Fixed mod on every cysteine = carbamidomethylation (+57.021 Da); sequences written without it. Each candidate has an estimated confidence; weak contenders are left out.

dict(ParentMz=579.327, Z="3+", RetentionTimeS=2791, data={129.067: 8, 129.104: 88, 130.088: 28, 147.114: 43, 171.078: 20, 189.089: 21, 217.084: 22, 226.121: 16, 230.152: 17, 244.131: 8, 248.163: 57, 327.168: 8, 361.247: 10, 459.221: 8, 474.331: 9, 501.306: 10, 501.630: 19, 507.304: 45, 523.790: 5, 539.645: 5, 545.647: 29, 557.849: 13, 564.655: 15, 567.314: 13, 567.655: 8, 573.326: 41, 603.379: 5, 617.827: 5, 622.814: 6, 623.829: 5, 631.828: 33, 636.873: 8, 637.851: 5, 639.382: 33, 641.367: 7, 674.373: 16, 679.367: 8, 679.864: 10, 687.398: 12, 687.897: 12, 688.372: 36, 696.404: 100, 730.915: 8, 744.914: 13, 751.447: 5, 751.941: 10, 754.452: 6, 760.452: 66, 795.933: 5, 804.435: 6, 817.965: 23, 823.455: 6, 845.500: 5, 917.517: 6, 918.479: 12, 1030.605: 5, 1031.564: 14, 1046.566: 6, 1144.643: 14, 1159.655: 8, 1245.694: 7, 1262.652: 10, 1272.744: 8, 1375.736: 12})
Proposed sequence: TDKNYIRLEELLTK
Confidence: 0.99
Theoretical neutral mass: 1734.9516 Da | Protein match: BAG family molecular chaperone regulator 5 (BAG5, Q9UL15) | Residues: 391-404 | Species: Homo sapiens | Neutral mass: 1734.959 Da
Interpreted peaks: y1-H2O = 129.104 | y1-NH3 = 130.088 | y1 = 147.114 | a2 = 189.089 | b2 = 217.084 | y2-H2O = 230.152 | internal DK = 244.131 | y2 = 248.163 | b3-H2O = 327.168 | y3 = 361.247 | b4 = 459.221 | y4 = 474.331 | y8^2 = 501.306 | y12^3 = 507.304 | y13^3 = 545.647 | y9^2 = 557.849 | precursor-H2O^3 = 573.326 | y5 = 603.379 | b10^2 = 631.828 | y10^2 = 639.382 | b11-H2O^2 = 679.367 | b11-H2O^2 M+1 = 679.864 | y11-H2O^2 = 687.398 | y11-NH3^2 = 687.897 | b11^2 = 688.372 | y11^2 = 696.404 | b12^2 = 744.914 | y12-H2O^2 = 751.447 | y12-NH3^2 = 751.941 | y12^2 = 760.452 | y13^2 = 817.965 | y7 = 845.500 | b10 = 1262.652 | b11 = 1375.736

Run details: The biological source of the sample is Homo sapiens. Proteolysis was carried out with trypsin. Method used for fragmentation: HCD.